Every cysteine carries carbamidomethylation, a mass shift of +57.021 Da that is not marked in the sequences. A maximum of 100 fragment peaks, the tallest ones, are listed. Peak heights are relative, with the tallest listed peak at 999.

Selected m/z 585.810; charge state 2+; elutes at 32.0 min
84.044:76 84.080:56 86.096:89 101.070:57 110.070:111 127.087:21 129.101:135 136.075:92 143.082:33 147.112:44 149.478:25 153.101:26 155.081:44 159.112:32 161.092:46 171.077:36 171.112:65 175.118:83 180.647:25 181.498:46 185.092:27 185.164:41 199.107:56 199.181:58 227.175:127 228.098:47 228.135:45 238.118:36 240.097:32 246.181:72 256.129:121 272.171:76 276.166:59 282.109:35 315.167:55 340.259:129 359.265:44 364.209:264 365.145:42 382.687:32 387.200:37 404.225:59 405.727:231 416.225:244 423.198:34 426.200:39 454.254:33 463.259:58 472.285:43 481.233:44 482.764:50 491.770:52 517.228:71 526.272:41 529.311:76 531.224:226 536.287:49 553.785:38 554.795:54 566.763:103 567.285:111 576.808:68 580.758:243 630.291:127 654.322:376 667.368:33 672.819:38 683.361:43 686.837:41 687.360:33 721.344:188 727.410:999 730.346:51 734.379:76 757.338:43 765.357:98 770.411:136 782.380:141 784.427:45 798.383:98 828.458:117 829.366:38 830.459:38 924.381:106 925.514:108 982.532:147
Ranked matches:
1. TSGPTPTLPGSR - 0.99
Calculated mass: 1169.6041 Da; Bonds covered: 7 of 11; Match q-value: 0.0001; Protein: Zinc finger (CCCH type) motif-containing protein (TGME49_219120, S8EN13); Precursor neutral mass: 1169.605 Da
Matched peaks: imm. L/I at 86.096 | a2 at 161.092 | b2-H2O at 171.077 | y1 at 175.118 | b3-H2O at 228.098 | int. GPT-H2O at 238.118 | int. GPT at 256.129 | y7 2+ at 364.209 | y8-H2O 2+ at 405.727 | y4 at 416.225 | b5-H2O at 426.200 | y9-H2O 2+ at 454.254 | y9 2+ at 463.259 | y10-H2O 2+ at 482.764 | y10 2+ at 491.770 | y5 at 529.311 | precursor-H2O 2+ at 576.808 | y7 at 727.410 | y8 at 828.458 | y9 at 925.514 | y10 at 982.532

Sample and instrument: The specimen is from Toxoplasma gondii ME49. Conditions of this sample: strain: ME49; extract: in-gel tryptic digest. Protease used: trypsin. Mass spectrometer: Orbitrap Eclipse.